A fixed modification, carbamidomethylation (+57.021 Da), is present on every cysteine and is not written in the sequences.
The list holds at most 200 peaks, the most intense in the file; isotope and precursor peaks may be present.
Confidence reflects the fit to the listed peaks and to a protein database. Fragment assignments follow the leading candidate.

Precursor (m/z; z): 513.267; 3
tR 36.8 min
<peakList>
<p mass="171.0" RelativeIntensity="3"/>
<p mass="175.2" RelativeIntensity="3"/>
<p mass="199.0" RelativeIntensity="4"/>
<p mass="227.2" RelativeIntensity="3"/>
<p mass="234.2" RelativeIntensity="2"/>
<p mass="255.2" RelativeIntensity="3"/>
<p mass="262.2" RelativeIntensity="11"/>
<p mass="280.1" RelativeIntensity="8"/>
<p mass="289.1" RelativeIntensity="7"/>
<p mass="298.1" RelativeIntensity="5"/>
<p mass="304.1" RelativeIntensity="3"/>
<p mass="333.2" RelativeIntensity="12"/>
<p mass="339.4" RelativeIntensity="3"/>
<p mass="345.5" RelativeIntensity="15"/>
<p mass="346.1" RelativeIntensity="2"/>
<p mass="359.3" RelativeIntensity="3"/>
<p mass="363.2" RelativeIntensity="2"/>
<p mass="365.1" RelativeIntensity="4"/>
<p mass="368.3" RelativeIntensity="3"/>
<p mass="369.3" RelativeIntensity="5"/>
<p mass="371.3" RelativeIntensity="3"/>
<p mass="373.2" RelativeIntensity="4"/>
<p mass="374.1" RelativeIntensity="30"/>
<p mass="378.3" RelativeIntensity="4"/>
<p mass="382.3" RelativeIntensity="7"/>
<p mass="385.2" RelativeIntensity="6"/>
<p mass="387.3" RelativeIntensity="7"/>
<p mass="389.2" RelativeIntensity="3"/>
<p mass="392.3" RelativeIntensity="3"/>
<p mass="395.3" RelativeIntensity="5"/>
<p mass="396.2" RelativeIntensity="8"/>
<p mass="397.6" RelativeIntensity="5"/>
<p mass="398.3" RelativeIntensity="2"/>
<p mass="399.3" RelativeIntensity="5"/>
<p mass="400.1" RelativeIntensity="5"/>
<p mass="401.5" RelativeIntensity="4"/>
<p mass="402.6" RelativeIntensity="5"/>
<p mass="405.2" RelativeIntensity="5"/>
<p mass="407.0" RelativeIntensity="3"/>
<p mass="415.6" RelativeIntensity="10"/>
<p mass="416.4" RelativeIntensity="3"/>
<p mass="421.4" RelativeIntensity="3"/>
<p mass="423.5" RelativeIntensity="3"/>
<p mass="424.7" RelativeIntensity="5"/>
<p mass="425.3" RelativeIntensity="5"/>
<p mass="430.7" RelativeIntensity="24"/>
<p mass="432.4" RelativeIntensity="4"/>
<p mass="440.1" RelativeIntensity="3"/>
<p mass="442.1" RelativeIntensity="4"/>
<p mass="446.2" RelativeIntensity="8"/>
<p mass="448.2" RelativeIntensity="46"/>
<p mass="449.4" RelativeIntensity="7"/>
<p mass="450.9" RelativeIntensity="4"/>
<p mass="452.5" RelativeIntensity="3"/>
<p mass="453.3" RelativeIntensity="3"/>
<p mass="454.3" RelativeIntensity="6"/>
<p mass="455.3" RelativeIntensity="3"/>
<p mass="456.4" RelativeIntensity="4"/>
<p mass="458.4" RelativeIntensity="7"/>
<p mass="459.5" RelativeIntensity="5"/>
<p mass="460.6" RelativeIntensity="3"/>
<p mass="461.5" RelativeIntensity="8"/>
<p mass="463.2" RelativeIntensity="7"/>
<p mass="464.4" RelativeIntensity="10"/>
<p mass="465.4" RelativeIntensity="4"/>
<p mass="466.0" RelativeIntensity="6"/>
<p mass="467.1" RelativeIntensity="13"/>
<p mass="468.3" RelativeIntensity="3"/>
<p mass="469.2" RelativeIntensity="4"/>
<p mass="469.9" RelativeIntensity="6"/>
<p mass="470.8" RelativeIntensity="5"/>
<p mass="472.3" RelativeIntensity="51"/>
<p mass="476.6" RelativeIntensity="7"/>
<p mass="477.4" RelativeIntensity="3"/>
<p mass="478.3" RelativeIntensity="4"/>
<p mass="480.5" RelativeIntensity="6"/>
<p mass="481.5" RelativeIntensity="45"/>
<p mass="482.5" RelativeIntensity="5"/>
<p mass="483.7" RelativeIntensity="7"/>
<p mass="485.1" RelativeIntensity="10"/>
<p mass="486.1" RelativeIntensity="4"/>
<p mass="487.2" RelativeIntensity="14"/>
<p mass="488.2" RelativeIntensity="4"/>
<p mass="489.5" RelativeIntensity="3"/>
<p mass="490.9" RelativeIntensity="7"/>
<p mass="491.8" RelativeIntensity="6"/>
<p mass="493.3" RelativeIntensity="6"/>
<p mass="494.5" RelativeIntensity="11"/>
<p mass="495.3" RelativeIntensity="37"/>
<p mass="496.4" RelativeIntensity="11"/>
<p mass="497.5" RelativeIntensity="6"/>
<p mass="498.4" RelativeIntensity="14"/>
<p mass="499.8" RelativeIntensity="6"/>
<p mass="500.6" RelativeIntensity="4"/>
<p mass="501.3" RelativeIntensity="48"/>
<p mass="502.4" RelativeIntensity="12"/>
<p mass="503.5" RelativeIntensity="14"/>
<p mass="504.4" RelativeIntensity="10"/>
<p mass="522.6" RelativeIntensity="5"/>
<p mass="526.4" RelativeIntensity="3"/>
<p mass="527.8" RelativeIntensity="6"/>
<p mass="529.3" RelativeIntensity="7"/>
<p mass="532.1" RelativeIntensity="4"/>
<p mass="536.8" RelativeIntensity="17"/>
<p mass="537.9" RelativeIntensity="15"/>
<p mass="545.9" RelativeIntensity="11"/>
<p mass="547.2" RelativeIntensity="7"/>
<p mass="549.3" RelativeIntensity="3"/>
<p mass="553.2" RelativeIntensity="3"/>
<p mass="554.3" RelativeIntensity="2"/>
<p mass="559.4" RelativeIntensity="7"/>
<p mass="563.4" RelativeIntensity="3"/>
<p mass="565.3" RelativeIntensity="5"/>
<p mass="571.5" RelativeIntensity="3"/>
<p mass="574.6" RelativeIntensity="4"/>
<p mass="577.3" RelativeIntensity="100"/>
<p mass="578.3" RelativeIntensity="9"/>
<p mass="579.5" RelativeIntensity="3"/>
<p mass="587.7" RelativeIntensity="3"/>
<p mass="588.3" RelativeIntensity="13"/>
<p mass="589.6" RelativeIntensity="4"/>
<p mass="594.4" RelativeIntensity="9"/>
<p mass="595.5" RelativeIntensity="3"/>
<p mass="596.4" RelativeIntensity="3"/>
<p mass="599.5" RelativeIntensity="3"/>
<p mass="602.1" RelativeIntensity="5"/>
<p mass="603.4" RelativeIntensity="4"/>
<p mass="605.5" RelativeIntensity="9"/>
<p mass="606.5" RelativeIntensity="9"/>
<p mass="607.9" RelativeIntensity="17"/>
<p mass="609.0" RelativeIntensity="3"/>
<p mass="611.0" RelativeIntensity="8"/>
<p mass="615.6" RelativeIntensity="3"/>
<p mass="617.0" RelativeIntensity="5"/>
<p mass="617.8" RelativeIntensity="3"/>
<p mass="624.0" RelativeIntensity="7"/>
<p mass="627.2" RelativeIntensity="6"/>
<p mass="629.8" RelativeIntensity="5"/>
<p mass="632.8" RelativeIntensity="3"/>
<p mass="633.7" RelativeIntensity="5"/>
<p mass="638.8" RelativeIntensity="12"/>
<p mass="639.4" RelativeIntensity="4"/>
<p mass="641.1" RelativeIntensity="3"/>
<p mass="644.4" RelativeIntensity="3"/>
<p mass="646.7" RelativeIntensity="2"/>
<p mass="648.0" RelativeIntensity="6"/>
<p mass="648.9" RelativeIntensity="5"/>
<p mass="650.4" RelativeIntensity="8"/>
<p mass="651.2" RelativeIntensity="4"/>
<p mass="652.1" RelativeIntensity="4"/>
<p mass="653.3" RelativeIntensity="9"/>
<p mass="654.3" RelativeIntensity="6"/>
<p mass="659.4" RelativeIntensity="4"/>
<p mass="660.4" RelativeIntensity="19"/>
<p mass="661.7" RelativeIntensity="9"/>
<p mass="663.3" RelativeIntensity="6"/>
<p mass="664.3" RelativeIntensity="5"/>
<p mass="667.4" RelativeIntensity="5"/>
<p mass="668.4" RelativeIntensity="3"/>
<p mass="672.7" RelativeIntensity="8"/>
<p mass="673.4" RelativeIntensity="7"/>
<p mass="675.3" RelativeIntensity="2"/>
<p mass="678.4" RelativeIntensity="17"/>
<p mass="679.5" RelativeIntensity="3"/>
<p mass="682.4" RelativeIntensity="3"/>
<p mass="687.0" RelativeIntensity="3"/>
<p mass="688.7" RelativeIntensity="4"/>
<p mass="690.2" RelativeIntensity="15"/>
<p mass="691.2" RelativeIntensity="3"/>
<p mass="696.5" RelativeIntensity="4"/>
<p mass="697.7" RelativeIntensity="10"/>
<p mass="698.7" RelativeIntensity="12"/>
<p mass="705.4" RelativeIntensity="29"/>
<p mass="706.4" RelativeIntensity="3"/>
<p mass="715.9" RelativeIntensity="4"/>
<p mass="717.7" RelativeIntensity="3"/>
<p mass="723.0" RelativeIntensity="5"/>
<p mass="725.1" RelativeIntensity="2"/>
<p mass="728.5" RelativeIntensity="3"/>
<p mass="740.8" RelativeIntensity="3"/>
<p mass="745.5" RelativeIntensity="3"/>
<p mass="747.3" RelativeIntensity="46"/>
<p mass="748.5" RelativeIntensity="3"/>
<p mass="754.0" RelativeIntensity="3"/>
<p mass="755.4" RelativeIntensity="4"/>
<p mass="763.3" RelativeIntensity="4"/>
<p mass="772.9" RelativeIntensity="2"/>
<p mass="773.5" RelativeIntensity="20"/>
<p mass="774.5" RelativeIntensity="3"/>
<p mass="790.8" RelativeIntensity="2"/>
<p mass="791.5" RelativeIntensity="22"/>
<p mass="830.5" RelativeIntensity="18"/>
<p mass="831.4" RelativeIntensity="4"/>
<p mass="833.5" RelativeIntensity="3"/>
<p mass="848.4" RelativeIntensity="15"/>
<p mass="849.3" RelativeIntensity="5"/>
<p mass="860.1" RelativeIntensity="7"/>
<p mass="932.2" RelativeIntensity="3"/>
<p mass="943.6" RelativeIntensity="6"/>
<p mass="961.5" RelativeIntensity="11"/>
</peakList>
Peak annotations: 175.2 is y1 | 262.2 is y2 | 333.2 is y3 | 448.2 is y4 | 577.3 is y5 | 747.3 is y7 | 374.1 is y7^2 | 430.7 is y8^2 | 487.2 is y9^2 | 588.3 is y11^2 | 661.7 is y12^2 | 705.4 is y13^2 | 363.2 is b4 | 565.3 is b6 | 678.4 is b7 | 791.5 is b8 | 848.4 is b9 | 961.5 is b10 | 481.5 is b10^2 | 545.9 is b11^2 | 638.8 is b13^2 | 660.4 is b7-18 | 830.5 is b9-18 | 472.3 is b10-18^2 | 536.8 is b11-18^2 | 594.4 is b12-18^2 | 449.4 is y4 M+1 | 578.3 is y5 M+1 | 679.5 is b7 M+1 | 748.5 is y7 M+1 | 831.4 is b9-18 M+1 | 849.3 is b9 M+1
Peptide: GASFTTLLGIEDASR
Confidence in the match: very strong, 99%
PTMs: none
Chemical formula: C66H108N18O24
Monoisotopic mass: 1536.7784 Da
Share of listed intensity explained: 39%
Bonds covered: 12 of 14
Measured neutral mass: 1536.779 Da
Order taken from the database: G1-A2

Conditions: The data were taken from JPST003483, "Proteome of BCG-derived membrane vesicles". Sample source (organism): Mycobacterium tuberculosis variant bovis BCG. Experimental condition: strain: BCG; material: membrane vesicles; extract: SDS-PAGE in-gel tryptic digest. Proteins were digested with trypsin. Measurements were performed with LTQ Orbitrap Velos Pro as the instrument. Fragment m/z values are accurate only to about 0.5.